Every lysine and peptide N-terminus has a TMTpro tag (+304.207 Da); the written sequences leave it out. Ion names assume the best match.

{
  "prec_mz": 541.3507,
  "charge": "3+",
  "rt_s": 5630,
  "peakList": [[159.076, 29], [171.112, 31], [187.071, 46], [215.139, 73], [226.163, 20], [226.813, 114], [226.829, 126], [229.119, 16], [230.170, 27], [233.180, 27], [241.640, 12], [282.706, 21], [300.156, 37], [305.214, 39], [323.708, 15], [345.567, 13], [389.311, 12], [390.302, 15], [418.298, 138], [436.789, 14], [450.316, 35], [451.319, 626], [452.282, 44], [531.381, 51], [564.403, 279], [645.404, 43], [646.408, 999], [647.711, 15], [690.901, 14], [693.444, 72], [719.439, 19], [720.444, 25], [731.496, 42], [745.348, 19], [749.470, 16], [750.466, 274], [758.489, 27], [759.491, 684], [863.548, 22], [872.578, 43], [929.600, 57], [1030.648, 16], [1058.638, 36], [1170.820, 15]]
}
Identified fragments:
* 451.319 = y1 +K
* 226.163 = y1^2
* 564.403 = y2 +L
* 282.706 = y2^2
* 693.444 = y3 +E
* 750.466 = y4 +G
* 863.548 = y5 +I
* 418.298 = b1 +L
* 531.381 = b2 +L
* 646.408 = b3 +D
* 759.491 = b4 +I
* 872.578 = b5 +I
* 929.600 = b6 +G
* 1058.638 = b7 +E
* 390.302 = a1
* 731.496 = a4
* 1030.648 = a7
* 159.076 = internal GE-CO
* 171.112 = internal IG
* 187.071 = internal GE
* 229.119 = internal LD
* 300.156 = internal IGE
* 305.214 = cleaved tag
Top hit: LLDIIGELK
Est. probability: 99%
Other candidates: n/a
Theoretical neutral mass: 1621.0311 Da
Error: -0.5 ppm
Explained intensity: 84%
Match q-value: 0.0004

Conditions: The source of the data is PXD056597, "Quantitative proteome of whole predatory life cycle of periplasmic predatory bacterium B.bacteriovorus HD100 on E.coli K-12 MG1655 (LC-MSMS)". Taxon: Bdellovibrio bacteriovorus HD100. The sample: strain: HD100 and K-12 MG1655; material: cell pellet; genotype: wild type; medium: Ca/HEPES buffer. The protease used was trypsin. The mass spectrometer was Orbitrap Fusion Lumos.